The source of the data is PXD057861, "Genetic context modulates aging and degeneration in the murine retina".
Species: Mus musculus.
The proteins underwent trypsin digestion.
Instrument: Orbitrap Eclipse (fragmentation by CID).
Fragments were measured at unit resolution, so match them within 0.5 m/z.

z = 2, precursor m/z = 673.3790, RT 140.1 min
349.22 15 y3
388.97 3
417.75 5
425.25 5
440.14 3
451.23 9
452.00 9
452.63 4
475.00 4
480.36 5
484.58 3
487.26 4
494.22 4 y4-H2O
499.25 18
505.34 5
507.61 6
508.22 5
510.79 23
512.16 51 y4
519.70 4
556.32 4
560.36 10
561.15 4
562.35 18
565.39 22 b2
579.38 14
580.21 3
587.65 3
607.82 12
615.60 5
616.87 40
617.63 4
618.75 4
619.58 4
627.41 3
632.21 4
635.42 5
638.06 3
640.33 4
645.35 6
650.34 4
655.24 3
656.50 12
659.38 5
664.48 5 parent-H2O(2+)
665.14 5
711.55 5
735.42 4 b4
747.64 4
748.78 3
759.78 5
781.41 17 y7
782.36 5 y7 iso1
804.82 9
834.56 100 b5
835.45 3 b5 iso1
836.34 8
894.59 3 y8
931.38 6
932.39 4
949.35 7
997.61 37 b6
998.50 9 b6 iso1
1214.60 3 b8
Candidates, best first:
- (tmtpro)-FIIGVYC(cam)GL, confident
PTMs: a TMTpro tag on the N-terminus and carbamidomethylation on C7; Elemental formula: C58[13C]7H101N11[15N]2O15S; Calculated mass: 1344.7436 Da; Precursor mass error: -0.1 ppm; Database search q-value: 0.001; Protein match: Solute carrier family 2, facilitated glucose transporter member 1 (Slc2a1, P17809); Species: Mus musculus; Termini: one end was not made by the enzyme; Residues the ladder does not order: I3-G4, C7-G8